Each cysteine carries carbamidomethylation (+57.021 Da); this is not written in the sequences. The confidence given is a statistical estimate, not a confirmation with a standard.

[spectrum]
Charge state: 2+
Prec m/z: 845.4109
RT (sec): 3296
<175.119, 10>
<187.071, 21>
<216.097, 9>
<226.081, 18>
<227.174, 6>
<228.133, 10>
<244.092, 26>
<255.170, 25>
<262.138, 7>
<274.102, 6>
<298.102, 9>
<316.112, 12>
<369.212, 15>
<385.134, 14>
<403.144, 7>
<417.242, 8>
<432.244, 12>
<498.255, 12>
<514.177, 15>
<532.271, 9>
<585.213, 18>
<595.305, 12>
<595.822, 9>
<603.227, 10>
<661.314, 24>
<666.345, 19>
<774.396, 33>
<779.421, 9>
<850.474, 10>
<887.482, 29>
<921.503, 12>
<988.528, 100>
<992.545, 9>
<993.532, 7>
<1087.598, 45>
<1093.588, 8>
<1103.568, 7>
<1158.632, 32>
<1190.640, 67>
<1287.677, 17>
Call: ESGEEAVTLLEDLER, leaning, 70%; ESGEEAVTILEDLER, doubtful, 25%
Observed mass: 1688.807 Da
Labelled peaks, assuming the first:
ion	m/z
y1	175.12
int GE	187.07
int LL	227.17
b3	274.10
int GEE-H2O	298.10
int GEE	316.11
b4-H2O	385.13
b4	403.14
y3	417.24
b5-H2O	514.18
y4	532.27
b6-H2O	585.21
b6	603.23
y5	661.31
y6	774.40
y7	887.48
y8	988.53
y9	1087.60
y10	1158.63
y11	1287.68

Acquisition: This sample is of Homo sapiens origin. Ions fragmented via HCD.